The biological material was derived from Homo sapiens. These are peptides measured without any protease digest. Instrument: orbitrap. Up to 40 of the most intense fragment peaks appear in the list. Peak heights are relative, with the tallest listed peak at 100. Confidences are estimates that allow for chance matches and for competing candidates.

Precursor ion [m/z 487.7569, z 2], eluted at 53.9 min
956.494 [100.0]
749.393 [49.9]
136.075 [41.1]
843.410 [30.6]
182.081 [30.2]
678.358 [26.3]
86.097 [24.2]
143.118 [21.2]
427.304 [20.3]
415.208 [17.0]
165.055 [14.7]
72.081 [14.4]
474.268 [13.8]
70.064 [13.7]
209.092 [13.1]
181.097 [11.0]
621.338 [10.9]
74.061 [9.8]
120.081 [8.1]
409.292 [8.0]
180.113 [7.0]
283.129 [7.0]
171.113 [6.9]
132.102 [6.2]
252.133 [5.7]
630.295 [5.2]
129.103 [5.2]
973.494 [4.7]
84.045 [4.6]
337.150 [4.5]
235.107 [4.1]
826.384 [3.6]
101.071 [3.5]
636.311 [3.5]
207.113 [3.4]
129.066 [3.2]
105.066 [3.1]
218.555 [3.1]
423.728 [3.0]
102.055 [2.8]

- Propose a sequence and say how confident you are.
  QPAGFREGI - secure, 99%

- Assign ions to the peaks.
  749.393 y7 | 843.410 b8 | 678.358 y6 | 86.097 immonium L/I | 474.268 y4 | 70.064 immonium P | 209.092 b2-NH3 | 621.338 y5 | 120.081 immonium F | 171.113 y2-H2O | 132.102 y1 | 84.045 immonium E-H2O | 337.150 b4-NH3 | 826.384 b8-NH3 | 101.071 a1 | 129.066 internal-AG | 423.728 y8^2 | 102.055 immonium E

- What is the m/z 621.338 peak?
  That peak, m/z 621.338, is y5: the last 5 residues (FREGI), charge 1+.

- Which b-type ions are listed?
  b8.

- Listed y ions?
  y1, y4, y5, y6, y7 and y8.